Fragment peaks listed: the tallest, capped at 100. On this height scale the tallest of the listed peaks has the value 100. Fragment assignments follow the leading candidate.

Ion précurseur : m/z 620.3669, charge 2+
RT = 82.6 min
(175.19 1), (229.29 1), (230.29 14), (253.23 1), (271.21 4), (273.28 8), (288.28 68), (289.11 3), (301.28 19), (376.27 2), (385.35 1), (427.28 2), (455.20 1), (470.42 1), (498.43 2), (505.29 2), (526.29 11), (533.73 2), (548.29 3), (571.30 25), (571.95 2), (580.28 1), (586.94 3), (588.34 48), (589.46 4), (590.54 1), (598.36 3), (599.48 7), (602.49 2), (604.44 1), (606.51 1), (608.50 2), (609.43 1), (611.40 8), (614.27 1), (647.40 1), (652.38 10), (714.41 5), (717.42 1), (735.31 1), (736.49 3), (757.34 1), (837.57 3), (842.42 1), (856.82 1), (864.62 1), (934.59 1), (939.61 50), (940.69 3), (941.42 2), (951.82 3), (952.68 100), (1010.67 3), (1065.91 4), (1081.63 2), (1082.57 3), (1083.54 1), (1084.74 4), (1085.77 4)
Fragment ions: 288.28: y2 | 714.41: y6 | 939.61: y9 | 301.28: b1 | 526.29: b4 | 736.49: b6 | 837.57: b7 | 952.68: b8 | 1065.91: b9 | 271.21: y2-NH3 | 599.48: y5-H2O | 273.28: a1 | 611.40: parent-H2O 2+ | 940.69: y9 M+1
Suggested sequence: (+229.16)-APGAPLTDLR
Confidence: 99%
Alternatives: n/a
PTMs: a TMT 6/10/11-plex tag on the N-terminus; Molecular formula: C52[13C]4H95N14[15N]O16; Monoisotopic mass: 1238.7186 Da; Error: +0.5 ppm; Matched intensity: 63%; Cleavages seen: 6 of 9; Protein: DNA-directed RNA polymerase subunit (PAPYR_4329, A0ABQ8UK52); Taxon: Paratrimastix pyriformis; Observed mass: 1238.719 Da; Residues the ladder does not order: P2-A4, P5-L6

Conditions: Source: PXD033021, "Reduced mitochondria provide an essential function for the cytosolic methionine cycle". The sample under study is from Paratrimastix pyriformis. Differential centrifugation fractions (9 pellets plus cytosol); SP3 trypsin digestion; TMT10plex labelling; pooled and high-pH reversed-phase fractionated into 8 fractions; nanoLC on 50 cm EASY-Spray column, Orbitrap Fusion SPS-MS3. The sample: material: cells; tmt channels: differential centrifugation subcellular fractions (LOPIT). Digestion protease: trypsin. Instrument used: Orbitrap Fusion. Fragmentation used: CID. Fragment m/z values are accurate only to about 0.5.